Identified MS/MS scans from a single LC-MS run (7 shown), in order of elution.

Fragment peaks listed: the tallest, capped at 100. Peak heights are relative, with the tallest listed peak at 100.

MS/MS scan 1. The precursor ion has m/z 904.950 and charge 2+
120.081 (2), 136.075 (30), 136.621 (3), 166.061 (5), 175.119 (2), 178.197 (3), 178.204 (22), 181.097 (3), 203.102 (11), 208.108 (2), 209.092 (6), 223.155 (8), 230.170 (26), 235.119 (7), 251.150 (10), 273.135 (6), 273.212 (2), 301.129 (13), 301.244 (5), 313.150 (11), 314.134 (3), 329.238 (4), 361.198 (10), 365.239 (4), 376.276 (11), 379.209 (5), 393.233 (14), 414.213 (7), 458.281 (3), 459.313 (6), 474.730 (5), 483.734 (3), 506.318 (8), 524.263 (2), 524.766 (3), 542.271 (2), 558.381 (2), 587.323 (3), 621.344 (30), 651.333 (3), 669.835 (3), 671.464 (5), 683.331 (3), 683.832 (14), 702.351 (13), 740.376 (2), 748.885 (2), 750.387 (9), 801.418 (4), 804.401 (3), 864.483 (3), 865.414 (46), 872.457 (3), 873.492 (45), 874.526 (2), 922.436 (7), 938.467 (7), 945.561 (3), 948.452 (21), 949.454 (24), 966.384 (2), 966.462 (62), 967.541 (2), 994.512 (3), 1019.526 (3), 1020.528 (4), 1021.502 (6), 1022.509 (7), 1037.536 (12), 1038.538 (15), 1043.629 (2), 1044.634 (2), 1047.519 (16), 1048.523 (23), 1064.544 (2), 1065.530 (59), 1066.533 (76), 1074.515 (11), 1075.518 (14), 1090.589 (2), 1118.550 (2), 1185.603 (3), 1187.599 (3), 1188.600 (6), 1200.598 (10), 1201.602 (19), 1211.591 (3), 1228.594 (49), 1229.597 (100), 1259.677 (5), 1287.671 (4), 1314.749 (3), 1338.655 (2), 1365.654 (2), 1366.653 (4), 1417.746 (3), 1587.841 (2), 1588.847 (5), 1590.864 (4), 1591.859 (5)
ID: (tmt)-YLDEDTVYHLQPS
Match confidence: very strong
Modified residues: a TMT 6/10/11-plex tag on the N-terminus | Matched intensity: 52% | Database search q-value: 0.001 | Taxon: Mus musculus | Measured neutral mass: 1807.885 Da
Assignments: 1066.53 is b7 isotope, 966.46 is b6, 1065.53 is b7, 1228.59 is b8, 865.41 is b5, 621.34 is b3, 136.08 is imm(Y), 230.17 is intact tag, 949.45 is b6-H2O isotope, 948.45 is b6-H2O, 1047.52 is b7-H2O, 1038.54 is a7 isotope, 393.23 is b1, 1037.54 is a7, 203.10 is y2, 313.15 is y3-H2O, 1200.60 is a8, 750.39 is b4, 506.32 is b2, 938.47 is a6, 414.21 is int YHL, 379.21 is int HLQ, 365.24 is a1, 683.33 is b9^2+, 314.13 is y3-NH3, 1365.65 is b9, 542.27 is int YHLQ

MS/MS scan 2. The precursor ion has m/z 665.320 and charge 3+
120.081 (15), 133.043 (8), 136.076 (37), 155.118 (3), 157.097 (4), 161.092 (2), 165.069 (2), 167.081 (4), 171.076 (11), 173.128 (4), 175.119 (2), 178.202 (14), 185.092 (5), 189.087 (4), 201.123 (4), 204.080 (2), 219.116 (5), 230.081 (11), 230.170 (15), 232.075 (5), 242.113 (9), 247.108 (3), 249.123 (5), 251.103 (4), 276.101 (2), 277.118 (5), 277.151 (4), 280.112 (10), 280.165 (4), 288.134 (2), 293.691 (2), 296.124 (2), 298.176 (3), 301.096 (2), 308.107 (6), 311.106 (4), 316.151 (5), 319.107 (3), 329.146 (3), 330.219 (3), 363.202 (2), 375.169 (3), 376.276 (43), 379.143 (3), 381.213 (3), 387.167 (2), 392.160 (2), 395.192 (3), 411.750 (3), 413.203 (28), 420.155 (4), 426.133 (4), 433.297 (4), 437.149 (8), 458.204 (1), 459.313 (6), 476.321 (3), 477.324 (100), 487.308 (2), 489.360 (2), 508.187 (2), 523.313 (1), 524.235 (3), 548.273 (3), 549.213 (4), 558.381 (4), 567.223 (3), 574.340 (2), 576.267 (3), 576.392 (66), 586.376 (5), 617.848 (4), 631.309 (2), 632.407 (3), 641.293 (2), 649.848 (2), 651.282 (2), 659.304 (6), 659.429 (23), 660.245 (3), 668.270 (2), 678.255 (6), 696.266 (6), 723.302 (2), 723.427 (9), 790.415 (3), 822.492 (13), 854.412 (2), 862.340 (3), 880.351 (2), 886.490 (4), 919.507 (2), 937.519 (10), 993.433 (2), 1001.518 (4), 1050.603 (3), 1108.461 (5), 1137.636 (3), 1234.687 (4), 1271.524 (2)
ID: TSAC(cam)FEPSLDYM(ox)VTK(tmt)
Match confidence: very strong
Modified residues: carbamidomethylation on C4, oxidation on M12 and a TMT 6/10/11-plex tag on K15 | Matched intensity: 82% | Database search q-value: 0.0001 | Taxon: Mus musculus | Measured neutral mass: 1992.938 Da
Assignments: 477.32 is y2, 576.39 is y3, 376.28 is y1, 136.08 is imm(Y), 413.20 is int PSLD, 659.43 is y4-CH4SO, 120.08 is imm(F), 230.17 is intact tag, 822.49 is y5-CH4SO, 171.08 is b2-H2O, 280.11 is int C(cam)F-CO, 937.52 is y6-CH4SO, 723.43 is y4, 242.11 is b3-H2O, 437.15 is int C(cam)FE, 133.04 is imm(C(cam)), 678.26 is b6-H2O, 696.27 is b6, 459.31 is y2-H2O, 308.11 is int C(cam)F, 277.12 is int FE, 249.12 is int FE-CO, 232.08 is int AC(cam), 1108.46 is b10, 185.09 is int PS, 316.15 is int SLD, 426.13 is int DYM(ox), 311.11 is int YM(ox), 189.09 is b2, 1001.52 is y6, 1234.69 is y9-CH4SO, 280.17 is int PSL-H2O, 617.85 is y9-CH4SO^2+, 886.49 is y5, 173.13 is int SL-CO, 558.38 is y3-H2O, 167.08 is int PS-H2O, 201.12 is int SL, 157.10 is int PS-CO, 420.16 is b4, 549.21 is b5-H2O, 576.27 is int PSLDY, 1050.60 is y7-CH4SO, 862.34 is b8-H2O, 1137.64 is y8-CH4SO, 319.11 is int SAC(cam), 567.22 is b5, 379.14 is int AC(cam)F, 298.18 is int PSL, 723.30 is int PSLDYM(ox), 301.10 is int SAC(cam)-H2O, 161.09 is a2, 392.16 is a4, 880.35 is b8, 204.08 is int AC(cam)-CO, 993.43 is b9, 649.85 is y9^2+, 508.19 is int AC(cam)FE, 668.27 is a6, 1271.52 is b11

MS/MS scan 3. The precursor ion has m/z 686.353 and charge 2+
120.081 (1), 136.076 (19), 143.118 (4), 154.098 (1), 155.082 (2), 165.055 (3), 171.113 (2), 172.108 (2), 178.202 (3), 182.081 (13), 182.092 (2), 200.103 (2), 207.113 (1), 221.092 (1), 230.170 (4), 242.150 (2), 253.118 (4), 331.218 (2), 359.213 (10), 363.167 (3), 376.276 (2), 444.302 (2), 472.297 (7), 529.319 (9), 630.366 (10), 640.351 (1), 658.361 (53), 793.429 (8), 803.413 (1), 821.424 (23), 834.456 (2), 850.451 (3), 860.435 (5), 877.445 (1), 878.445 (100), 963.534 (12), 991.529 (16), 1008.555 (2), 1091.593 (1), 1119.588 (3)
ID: (tmt)-ELGEYGLQAY
Match confidence: very strong
Modified residues: a TMT 6/10/11-plex tag on the N-terminus | Matched intensity: 94% | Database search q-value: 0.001 | Taxon: Mus musculus | Measured neutral mass: 1370.691 Da
Assignments: 878.45 is b6, 658.36 is b4, 821.42 is b5, 136.08 is imm(Y), 991.53 is b7, 182.08 is y1, 963.53 is a7, 630.37 is a4, 359.21 is b1, 529.32 is b3, 793.43 is a5, 472.30 is b2, 860.44 is b6-H2O, 143.12 is int LG-CO, 230.17 is intact tag, 253.12 is y2, 363.17 is y3-H2O, 1119.59 is b8, 850.45 is a6, 331.22 is a1, 242.15 is int LQ, 171.11 is int LG, 200.10 is int QA, 172.11 is int QA-CO, 444.30 is a2, 803.41 is b5-H2O, 221.09 is int YG, 1091.59 is a8, 640.35 is b4-H2O

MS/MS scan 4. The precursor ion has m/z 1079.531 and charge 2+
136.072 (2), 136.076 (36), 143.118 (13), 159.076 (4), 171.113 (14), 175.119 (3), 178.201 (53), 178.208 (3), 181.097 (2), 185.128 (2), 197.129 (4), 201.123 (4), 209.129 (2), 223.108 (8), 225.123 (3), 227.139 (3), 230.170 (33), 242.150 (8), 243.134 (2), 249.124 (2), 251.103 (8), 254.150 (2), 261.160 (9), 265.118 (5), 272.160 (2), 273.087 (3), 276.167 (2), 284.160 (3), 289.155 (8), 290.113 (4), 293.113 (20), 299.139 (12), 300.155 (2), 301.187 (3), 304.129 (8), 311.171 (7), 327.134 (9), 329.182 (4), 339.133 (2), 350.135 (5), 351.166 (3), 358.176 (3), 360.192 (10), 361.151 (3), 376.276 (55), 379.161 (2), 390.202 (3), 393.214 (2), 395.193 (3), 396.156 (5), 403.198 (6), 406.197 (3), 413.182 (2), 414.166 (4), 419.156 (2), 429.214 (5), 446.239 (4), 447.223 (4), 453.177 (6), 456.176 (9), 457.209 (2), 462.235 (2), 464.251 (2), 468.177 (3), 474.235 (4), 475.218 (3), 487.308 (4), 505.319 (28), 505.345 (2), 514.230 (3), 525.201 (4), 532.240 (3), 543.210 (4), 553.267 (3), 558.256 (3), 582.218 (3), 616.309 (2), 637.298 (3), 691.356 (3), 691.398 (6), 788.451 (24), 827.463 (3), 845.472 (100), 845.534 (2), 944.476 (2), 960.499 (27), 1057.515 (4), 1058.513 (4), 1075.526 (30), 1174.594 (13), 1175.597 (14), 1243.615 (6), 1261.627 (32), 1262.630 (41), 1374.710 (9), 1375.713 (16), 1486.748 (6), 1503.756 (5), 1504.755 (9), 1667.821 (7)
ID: GLASYYEISVDDGPWEK(tmt)
Match confidence: very strong
Modified residues: a TMT 6/10/11-plex tag on K17 | Matched intensity: 72% | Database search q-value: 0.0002 | Taxon: Mus musculus | Measured neutral mass: 2157.047 Da
Assignments: 845.47 is y5, 376.28 is y1, 1262.63 is y9 isotope, 136.08 is imm(Y), 230.17 is intact tag, 1261.63 is y9, 1075.53 is y7, 505.32 is y2, 960.50 is y6, 788.45 is y4, 293.11 is int YE, 1175.60 is y8 isotope, 171.11 is b2, 143.12 is a2, 1174.59 is y8, 299.14 is int YY-CO, 1374.71 is y10, 1504.76 is y11 isotope, 327.13 is int YY, 456.18 is int YYE, 223.11 is int SY-CO, 242.15 is b3, 251.10 is int SY, 311.17 is b4-H2O, 691.40 is y3, 1243.62 is y9-H2O, 1503.76 is y11, 265.12 is int YE-CO, 396.16 is int SYY-H2O, 329.18 is b4, 1058.51 is y7-H2O isotope, 414.17 is int SYY, 487.31 is y2-H2O, 543.21 is int SYYE, 1057.52 is y7-H2O, 474.24 is b5-H2O, 159.08 is int AS, 201.12 is int IS, 827.46 is y5-H2O, 225.12 is int EI-H2O, 637.30 is b6-H2O, 406.20 is int YEI, 301.19 is a4, 254.15 is int LAS-H2O, 413.18 is int PWE, 185.13 is int LA, 243.13 is int EI, 272.16 is int LAS

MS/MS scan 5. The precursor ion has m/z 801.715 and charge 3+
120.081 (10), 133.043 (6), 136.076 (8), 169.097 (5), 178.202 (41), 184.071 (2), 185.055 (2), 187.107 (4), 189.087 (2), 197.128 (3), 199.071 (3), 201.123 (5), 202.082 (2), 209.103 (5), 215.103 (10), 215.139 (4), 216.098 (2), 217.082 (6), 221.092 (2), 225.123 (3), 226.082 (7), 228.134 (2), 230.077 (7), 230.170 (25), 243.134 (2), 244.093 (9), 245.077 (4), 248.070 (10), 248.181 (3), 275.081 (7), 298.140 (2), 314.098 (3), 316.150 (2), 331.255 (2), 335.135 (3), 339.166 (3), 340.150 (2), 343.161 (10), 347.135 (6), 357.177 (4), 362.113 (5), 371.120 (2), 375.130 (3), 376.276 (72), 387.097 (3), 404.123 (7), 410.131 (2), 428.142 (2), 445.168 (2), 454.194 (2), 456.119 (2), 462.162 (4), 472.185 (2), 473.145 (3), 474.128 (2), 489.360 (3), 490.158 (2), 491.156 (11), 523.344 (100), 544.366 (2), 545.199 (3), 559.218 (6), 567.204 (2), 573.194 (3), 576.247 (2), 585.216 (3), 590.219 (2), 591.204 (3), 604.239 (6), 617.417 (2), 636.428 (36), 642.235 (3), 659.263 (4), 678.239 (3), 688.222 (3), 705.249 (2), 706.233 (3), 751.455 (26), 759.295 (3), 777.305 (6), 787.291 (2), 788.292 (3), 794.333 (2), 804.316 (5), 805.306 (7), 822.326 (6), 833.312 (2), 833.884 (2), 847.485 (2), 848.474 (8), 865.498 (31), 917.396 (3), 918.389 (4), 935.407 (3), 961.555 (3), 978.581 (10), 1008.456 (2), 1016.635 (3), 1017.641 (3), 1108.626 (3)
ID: VDTDGNGYISC(cam)NELNDLFK(tmt)
Match confidence: very strong
Modified residues: carbamidomethylation on C11 and a TMT 6/10/11-plex tag on K19 | Matched intensity: 73% | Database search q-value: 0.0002 | Taxon: Mus musculus | Measured neutral mass: 2402.123 Da
Assignments: 523.34 is y2, 376.28 is y1, 636.43 is y3, 865.50 is y5, 751.46 is y4, 230.17 is intact tag, 491.16 is int SC(cam)NE, 248.07 is int SC(cam), 978.58 is y6, 215.10 is b2, 120.08 is imm(F), 343.16 is int LND, 244.09 is int NE, 848.47 is y5-NH3, 136.08 is imm(Y), 226.08 is int NE-H2O, 275.08 is int C(cam)N, 805.31 is b8-NH3, 404.12 is int C(cam)NE, 230.08 is int ND, 217.08 is int DT, 822.33 is b8, 133.04 is imm(C(cam)), 201.12 is int IS, 804.32 is b8-H2O, 362.11 is int SC(cam)N, 215.14 is int EL-CO, 187.11 is a2, 357.18 is int NEL, 918.39 is b9-NH3, 659.26 is b7, 585.22 is b6-NH3, 199.07 is int DT-H2O, 935.41 is b9, 339.17 is int NEL-H2O, 917.40 is b9-H2O, 335.14 is int NGY, 642.24 is b7-NH3, 961.56 is y6-NH3, 225.12 is int EL-H2O, 189.09 is int DT-CO, 216.10 is int NE-CO, 298.14 is b3-H2O, 228.13 is int LN, 847.49 is y5-H2O, 316.15 is b3, 221.09 is int GY, 243.13 is int EL, 202.08 is int ND-CO, 794.33 is a8

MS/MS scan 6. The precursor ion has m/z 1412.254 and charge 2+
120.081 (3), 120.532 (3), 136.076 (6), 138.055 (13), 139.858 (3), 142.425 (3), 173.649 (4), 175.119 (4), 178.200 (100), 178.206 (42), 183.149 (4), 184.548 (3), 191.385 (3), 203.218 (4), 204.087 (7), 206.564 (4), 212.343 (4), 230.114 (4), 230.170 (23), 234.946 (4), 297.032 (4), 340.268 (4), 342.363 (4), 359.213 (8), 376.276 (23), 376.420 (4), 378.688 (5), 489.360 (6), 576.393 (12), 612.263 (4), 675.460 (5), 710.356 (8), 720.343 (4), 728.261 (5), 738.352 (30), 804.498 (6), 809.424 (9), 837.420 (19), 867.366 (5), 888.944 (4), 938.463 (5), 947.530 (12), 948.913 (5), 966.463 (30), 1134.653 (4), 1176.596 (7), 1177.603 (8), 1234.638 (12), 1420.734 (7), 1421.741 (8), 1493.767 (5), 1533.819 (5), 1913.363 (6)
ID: (tmt)-EYSEVEPIILSVGEEDEVSIK(tmt) as its M+1 isotope
Match confidence: very strong
Modified residues: a TMT 6/10/11-plex tag on the N-terminus and a TMT 6/10/11-plex tag on K21 | Matched intensity: 46% | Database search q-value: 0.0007 | Taxon: Mus musculus | Measured neutral mass: 2822.493 Da (M+1 peak)
Assignments: 966.46 is b6, 738.35 is b4, 230.17 is intact tag, 376.28 is y1, 837.42 is b5, 1234.64 is y9, 576.39 is y3, 809.42 is a5, 1177.60 is b8 isotope, 710.36 is a4, 359.21 is b1, 1421.74 is y11 isotope, 1176.60 is b8, 1420.73 is y11, 489.36 is y2, 804.50 is y5, 136.08 is imm(Y), 1533.82 is y12, 675.46 is y4, 938.46 is a6, 720.34 is b4-H2O

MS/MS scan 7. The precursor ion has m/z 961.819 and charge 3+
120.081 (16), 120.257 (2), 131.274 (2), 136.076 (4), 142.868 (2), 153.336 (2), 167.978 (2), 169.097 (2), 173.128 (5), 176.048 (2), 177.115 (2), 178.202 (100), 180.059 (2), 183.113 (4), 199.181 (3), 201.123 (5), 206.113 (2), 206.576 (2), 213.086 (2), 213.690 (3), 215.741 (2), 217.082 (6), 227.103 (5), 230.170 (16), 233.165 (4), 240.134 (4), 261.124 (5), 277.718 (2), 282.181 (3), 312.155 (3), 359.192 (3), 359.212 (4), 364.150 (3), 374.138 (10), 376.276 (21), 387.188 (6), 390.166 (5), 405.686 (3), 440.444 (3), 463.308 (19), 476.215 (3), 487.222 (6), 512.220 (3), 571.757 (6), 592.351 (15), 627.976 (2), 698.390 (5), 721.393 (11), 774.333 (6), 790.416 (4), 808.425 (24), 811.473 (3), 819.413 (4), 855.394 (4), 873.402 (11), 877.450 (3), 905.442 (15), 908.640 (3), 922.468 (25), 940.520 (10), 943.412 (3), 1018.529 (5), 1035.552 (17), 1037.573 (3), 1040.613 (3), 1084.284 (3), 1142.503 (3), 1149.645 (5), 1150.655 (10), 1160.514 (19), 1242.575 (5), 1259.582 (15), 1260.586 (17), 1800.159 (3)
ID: VTGEPEM(ox)IGTEVISEFLINSEESK(tmt)
Match confidence: strong
Modified residues: oxidation on M7 and a TMT 6/10/11-plex tag on K24 | Matched intensity: 56% | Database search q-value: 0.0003 | Taxon: Mus musculus | Measured neutral mass: 2882.435 Da
Assignments: 922.47 is y6, 808.43 is y5, 376.28 is y1, 463.31 is y2, 1160.51 is b11, 1035.55 is y7, 1260.59 is b12 isotope, 120.08 is imm(F), 230.17 is intact tag, 1259.58 is b12, 905.44 is y6-NH3, 592.35 is y3, 721.39 is y4, 873.40 is b8, 374.14 is int PEM(ox), 487.22 is int PEM(ox)I, 387.19 is b4, 217.08 is int SE, 390.17 is int EM(ox)I, 201.12 is b2, 1018.53 is y7-NH3, 173.13 is a2, 227.10 is int EP, 790.42 is y5-H2O, 240.13 is b3-H2O, 855.39 is b8-H2O, 183.11 is b2-H2O, 364.15 is int SEF, 1142.50 is b11-H2O, 359.19 is a4

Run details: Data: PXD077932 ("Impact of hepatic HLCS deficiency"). Derived from Mus musculus. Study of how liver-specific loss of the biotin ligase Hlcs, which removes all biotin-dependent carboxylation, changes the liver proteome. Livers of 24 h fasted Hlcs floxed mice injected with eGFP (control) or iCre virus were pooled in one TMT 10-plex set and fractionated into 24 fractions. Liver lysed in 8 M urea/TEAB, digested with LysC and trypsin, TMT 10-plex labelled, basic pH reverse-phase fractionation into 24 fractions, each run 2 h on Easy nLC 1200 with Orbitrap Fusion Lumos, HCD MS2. The sample: run type: fraction series; material: liver; genotype: Hlcs floxed; time: 24 h fasted; tmt mix: eGFP-injected control and iCre-injected Hlcs liver knockout; fraction: 18. Digested with trypsin. The instrument was Orbitrap Fusion Lumos, and the fragmentation method was HCD.